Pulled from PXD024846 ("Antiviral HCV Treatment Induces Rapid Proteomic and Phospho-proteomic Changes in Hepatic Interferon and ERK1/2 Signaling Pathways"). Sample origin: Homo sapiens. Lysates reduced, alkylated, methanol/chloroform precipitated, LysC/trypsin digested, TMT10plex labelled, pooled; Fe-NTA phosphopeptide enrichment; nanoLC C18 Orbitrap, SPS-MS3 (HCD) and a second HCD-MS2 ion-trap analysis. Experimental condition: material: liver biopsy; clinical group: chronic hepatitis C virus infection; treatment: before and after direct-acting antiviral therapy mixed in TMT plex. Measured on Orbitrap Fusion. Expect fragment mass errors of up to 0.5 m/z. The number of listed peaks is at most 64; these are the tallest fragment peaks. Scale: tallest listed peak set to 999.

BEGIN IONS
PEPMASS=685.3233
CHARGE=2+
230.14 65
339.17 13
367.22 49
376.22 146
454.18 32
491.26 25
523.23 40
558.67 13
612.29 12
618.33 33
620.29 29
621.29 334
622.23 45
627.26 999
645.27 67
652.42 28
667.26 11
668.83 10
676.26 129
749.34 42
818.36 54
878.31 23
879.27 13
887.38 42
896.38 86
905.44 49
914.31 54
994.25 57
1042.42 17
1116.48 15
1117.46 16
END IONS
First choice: [TMT6plex]-HSS[Phospho]EEDK[TMT6plex], very strong, 98%
Elemental formula: C48[13C]8H91N12[15N]2O23P
Error: -0.6 ppm
Share of listed intensity explained: 46%
Protein: Serine/threonine-protein kinase PRP4 homolog (PRP4K, Q13523)
Location: 59-65
Neutral mass: 1368.632 Da
Peaks accounted for: 339.17 a(1), 367.22 b(1), 376.22 y(1), 454.18 b(2), 491.26 y(2), 523.23 b(3)-H3PO4, 620.29 y(3), 621.29 b(3), 622.23 b(3) isotope, 652.42 b(4)-H3PO4, 676.26 precursor-H2O^2+, 749.34 y(4), 818.36 y(5)-H3PO4, 879.27 b(5), 896.38 b(6)-H3PO4, 905.44 y(6)-H3PO4, 994.25 b(6)